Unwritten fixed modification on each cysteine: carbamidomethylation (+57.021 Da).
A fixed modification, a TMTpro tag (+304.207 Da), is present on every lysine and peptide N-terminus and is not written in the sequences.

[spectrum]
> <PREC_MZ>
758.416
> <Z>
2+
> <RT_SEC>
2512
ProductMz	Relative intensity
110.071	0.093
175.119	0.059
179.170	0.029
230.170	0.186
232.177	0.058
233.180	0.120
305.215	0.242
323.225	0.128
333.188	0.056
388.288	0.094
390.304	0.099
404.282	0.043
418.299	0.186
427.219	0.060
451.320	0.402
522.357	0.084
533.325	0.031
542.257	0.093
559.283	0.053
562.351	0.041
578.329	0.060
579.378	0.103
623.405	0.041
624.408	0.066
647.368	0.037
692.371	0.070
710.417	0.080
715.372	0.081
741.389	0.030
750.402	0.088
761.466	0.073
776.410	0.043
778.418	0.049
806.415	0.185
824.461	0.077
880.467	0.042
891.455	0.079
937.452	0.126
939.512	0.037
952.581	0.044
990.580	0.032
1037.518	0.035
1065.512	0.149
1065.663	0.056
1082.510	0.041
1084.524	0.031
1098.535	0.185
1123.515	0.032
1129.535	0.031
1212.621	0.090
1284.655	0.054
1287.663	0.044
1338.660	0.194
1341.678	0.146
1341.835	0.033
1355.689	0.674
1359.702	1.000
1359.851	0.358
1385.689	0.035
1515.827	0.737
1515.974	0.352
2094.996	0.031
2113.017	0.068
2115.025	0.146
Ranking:
1. LCNNMQK	99%
Mods: only the fixed ones
Chemical formula: C51[13C]14H112N14[15N]4O18S2
Calculated mass: 1514.8194 Da
Explained intensity: 35%
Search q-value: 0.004
Peak identities: 305.215 intact tag | 390.304 a1 | 418.299 b1 | 451.320 y1 | 562.351 y2-NH3 | 578.329 b2 | 579.378 y2 | 692.371 b3 | 710.417 y3 | 778.418 a4 | 806.415 b4 | 824.461 y4 | 937.452 b5 | 1037.518 a6 | 1065.512 b6 | 1098.535 y6 | 1515.827 prec

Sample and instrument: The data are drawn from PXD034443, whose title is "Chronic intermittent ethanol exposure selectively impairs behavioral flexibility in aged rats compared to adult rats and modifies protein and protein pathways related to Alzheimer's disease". Species sampled: Rattus norvegicus. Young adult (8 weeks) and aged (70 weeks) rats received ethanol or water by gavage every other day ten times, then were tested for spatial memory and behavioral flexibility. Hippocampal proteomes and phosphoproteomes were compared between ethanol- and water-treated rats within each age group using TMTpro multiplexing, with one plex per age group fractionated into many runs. Sample details: material: hippocampus; time: aged (70 weeks old at start); tmt mix: ethanol gavage and water gavage rats; fraction: 12. Proteins were cut into peptides with trypsin. Instrument: Q Exactive HF.